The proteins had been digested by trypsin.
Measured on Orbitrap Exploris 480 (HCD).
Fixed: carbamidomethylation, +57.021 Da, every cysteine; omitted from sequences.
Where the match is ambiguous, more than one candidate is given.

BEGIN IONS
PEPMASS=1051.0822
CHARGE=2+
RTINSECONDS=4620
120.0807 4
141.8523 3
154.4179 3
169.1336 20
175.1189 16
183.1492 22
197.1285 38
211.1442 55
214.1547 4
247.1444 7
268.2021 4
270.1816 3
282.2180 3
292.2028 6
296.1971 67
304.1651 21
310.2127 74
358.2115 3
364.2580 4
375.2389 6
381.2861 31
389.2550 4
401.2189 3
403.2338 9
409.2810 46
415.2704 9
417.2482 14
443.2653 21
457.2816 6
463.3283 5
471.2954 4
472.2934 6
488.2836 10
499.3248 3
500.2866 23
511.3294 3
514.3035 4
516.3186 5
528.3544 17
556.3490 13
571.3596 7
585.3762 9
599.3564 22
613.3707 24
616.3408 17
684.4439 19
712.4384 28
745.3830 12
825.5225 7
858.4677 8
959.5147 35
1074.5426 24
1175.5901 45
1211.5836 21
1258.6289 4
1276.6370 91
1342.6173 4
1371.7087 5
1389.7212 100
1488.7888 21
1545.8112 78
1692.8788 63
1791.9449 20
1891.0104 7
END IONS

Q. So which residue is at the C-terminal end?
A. Arginine (R)

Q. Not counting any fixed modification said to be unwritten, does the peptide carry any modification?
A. No, none.

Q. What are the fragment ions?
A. 120.08 is imm(F); 169.13 is internal PV-28; 175.12 is y1; 183.15 is a2; 197.13 is internal PV; 211.14 is b2; 247.14 is internal VF; 270.18 is internal GVL; 282.22 is a3; 292.20 is b3-18; 296.20 is internal PVV; 304.17 is y2; 310.21 is b3; 381.29 is a4; 403.23 is internal VVFG; 409.28 is b4; 417.25 is y3; 443.27 is internal PVVF; 488.28 is y4; 500.29 is internal PVVFG; 528.35 is a5; 556.35 is b5; 585.38 is a6; 599.36 is internal PVVFGV; 613.37 is b6; 616.34 is y5; 684.44 is a7; 712.44 is b7; 745.38 is y6; 825.52 is b8; 858.47 is y7; 959.51 is y8; 1074.54 is y9; 1175.59 is y10; 1258.63 is y11-18; 1276.64 is y11; 1371.71 is y12-18; 1389.72 is y12; 1488.79 is y13; 1545.81 is y14; 1692.88 is y15; 1791.94 is y16; 1891.01 is y17

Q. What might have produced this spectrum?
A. LPVVFGVLTTDTIEQAIER, confident